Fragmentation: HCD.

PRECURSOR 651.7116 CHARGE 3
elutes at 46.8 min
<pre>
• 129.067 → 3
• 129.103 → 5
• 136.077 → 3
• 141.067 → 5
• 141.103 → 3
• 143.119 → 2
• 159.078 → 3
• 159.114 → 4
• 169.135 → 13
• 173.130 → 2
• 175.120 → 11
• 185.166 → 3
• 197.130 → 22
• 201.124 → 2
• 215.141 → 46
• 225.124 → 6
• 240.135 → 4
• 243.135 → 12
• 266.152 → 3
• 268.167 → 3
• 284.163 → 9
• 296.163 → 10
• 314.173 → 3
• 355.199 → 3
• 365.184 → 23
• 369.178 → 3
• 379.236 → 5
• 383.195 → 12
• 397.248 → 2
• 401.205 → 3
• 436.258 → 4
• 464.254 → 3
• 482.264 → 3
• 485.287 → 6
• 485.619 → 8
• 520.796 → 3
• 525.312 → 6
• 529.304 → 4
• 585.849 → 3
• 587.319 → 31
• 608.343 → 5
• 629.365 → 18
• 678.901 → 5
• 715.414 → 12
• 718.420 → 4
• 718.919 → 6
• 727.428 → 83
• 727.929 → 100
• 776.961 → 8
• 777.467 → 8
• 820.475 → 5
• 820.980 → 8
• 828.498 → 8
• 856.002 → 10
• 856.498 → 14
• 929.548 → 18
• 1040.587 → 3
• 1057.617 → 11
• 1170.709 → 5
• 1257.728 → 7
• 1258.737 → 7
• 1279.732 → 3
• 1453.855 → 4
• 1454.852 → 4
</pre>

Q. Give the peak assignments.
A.
175.120 y1
587.319 y5
715.414 y6
828.498 y7
929.548 y8
529.304 y9++
585.849 y10++
1257.728 y11
629.365 y11++
678.901 y12++
1453.855 y13
727.428 y13++
776.961 y14++
820.475 y15++
856.002 y16++
243.135 b2
314.173 b3
401.205 b4
1040.587 y9-NH3
520.796 y9-NH3++
718.420 y13-H2O++
718.919 y13-NH3++
225.124 b2-H2O
296.163 b3-H2O
383.195 b4-H2O
482.264 b5-H2O
215.141 a2
141.067 int. AS-H2O
159.078 int. AS
169.135 int. VP-CO
173.130 int. SL-CO
197.130 int. VP
201.124 int. SL
266.152 int. SVP-H2O
284.163 int. SVP
355.199 int. ASVP
397.248 int. PVSL
727.929 y13++ M+1
777.467 y14++ M+1
820.980 y15++ M+1
856.498 y16++ M+1
1258.737 y11 M+1
1454.852 y13 M+1

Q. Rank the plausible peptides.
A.
- EIASVPVSLQTLKPVTDR	confident

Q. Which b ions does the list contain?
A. b2, b3 and b4.

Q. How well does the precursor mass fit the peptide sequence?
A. That is an error of +9.6 ppm, since the calculated m/z is 651.7054.

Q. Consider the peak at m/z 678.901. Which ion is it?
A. Peak at m/z 678.901, assigned y12++: the last 12 residues (VSLQTLKPVTDR), charge 2+.

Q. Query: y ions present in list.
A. y1, y5, y6, y7, y8, y9, y10, y11, y12, y13, y14, y15 and y16.